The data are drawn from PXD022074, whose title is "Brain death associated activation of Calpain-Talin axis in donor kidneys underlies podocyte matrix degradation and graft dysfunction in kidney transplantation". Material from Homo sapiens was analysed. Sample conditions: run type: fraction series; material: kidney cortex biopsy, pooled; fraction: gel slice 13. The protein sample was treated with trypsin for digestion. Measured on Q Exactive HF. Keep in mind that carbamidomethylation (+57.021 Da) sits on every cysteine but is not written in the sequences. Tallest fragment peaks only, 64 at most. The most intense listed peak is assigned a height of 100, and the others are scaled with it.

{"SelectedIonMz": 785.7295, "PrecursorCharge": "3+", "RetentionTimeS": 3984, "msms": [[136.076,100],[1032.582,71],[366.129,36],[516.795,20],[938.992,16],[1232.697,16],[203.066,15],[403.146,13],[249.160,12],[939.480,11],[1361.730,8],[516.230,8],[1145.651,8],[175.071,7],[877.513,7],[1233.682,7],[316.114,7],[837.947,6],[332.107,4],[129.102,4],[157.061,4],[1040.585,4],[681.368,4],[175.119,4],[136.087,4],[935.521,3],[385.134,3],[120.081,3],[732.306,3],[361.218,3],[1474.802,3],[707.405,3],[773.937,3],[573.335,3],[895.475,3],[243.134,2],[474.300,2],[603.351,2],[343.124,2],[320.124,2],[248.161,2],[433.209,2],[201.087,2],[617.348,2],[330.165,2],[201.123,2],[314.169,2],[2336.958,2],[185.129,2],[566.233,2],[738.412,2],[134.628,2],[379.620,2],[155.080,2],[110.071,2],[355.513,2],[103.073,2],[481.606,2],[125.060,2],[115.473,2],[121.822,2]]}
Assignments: 136.076: imm Y; 1032.582: y9; 366.129: b3; 516.795: y9++; 938.992: y17++; 1232.697: y11; 203.066: b2; 403.146: SDEA internal; 1361.730: y12; 1145.651: y10; 175.071: a2; 316.114: DEA internal; 837.947: y15++; 332.107: SDE internal; 681.368: y12++; 175.119: y1; 935.521: y8; 120.081: imm F; 361.218: y3; 1474.802: y13; 573.335: y10++; 895.475: y16++; 243.134: LE internal; 474.300: y4; 603.351: y5; 201.087: EA internal; 330.165: LES internal; 201.123: IS internal; 314.169: EAL internal; 185.129: AL internal; 155.080: PG internal
Top candidate: SDYISDEALESLPGFKEIVSR
Assignment confidence: 99%
Modifications: none
Monoisotopic mass: 2354.1642 Da
Precursor mass error: +1.1 ppm
Matched intensity: 78%
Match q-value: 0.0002
From protein: Glycerophosphocholine cholinephosphodiesterase ENPP6 (ENPP6, Q6UWR7)
Position in protein: 36-56
Species: Homo sapiens
Measured neutral mass: 2354.167 Da
Residues whose order the peaks leave open: S1-D2, E7-A8, G14-K16, V19-S20